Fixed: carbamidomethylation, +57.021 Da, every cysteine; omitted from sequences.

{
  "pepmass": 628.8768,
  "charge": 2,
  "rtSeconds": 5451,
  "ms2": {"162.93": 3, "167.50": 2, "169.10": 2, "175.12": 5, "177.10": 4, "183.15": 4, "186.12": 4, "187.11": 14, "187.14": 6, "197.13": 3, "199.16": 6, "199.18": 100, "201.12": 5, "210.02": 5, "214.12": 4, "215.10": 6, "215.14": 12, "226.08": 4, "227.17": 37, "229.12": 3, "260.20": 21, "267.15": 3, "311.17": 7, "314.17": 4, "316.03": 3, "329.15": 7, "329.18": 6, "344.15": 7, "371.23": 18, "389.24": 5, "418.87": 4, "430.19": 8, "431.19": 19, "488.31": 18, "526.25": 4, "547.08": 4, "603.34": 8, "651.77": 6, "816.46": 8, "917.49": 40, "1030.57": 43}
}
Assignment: LILTNVDVELK
Certainty: 99%
Other possibilities: nothing close
Modified residues: none | Calculated monoisotopic mass: 1255.7388 Da | Explained intensity: 83% | Cleavages seen: 7 of 10 | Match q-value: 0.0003 | Precursor neutral mass: 1255.739 Da | Residues the ladder does not order: N5-V6, L10-K11
Fragment assignments: int(NV-CO) (186.12) | int(VD-CO) (187.11) | int(LT-CO) (187.14) | int(LT-H2O) (197.13) | a2 (199.18) | int(VE-CO) (201.12) | int(NV) (214.12) | int(VD) (215.10) | int(LT) (215.14) | b2 (227.17) | int(VE) (229.12) | y2 (260.20) | int(LTN-H2O) (311.17) | int(VDV) (314.17) | int(NVD) (329.15) | int(LTN) (329.18) | int(DVE) (344.15) | y3-H2O (371.23) | y3 (389.24) | int(TNVD) (430.19) | y4 (488.31) | y5 (603.34) | y7 (816.46) | y8 (917.49) | y9 (1030.57)

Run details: Sample details: organism: Carassius carassius. The peptides come from proteins digested with trypsin. Which instrument? Q Exactive.